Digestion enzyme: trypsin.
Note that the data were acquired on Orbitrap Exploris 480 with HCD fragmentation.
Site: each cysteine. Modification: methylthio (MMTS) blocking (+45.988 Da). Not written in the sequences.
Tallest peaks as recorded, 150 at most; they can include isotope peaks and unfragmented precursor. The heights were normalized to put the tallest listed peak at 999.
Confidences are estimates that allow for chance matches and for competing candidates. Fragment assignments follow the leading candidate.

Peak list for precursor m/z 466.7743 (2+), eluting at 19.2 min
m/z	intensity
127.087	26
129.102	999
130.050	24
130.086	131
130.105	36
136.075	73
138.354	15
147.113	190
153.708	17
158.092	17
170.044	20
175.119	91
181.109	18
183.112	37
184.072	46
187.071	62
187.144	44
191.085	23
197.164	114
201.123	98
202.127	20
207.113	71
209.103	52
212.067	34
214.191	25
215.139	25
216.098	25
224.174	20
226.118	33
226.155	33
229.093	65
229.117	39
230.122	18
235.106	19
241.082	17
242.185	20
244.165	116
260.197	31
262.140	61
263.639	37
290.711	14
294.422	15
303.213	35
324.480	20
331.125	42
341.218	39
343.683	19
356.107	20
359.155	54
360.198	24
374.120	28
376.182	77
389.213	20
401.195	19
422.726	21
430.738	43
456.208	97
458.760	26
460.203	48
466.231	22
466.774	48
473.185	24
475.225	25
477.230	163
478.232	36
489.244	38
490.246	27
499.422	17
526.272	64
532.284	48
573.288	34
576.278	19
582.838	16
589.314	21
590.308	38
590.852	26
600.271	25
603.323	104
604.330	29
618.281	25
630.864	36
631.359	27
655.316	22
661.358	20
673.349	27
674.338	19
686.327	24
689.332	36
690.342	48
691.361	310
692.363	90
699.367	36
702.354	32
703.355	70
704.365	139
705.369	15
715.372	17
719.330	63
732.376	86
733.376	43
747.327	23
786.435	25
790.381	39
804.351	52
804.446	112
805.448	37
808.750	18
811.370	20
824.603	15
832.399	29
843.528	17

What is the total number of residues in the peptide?
8 amino acid residues.

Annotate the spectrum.
129.102 y_1-H2O+, 691.361 y_6+, 147.113 y_1+, 477.230 y_4+, 130.086 y_1-NH3+, 804.446 y_7+, 692.363 y_6+ isotope, 376.182 y_3+, 262.140 y_2+, 359.155 y_3-NH3+, 466.774 precursor++, 460.203 y_4-NH3+, 331.125 internal TND, 590.308 y_5+, 805.448 y_7+ isotope, 478.232 y_4+ isotope, 130.105 y_1-H2O+ isotope, 573.288 y_5-NH3+, 673.349 y_6-H2O+, 786.435 b_7+, 214.191 a_2+, 242.185 b_2+, 224.174 b_2-H2O+, 674.338 y_6-NH3+

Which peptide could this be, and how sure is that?
KITITNDK
How sure: almost certain
Other contenders: none

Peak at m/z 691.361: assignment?
The peak at m/z 691.361 is the ion y_6+, which here means the last 6 residues (TITNDK), charge 1+.

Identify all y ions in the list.
y1, y2, y3, y4, y5, y6 and y7.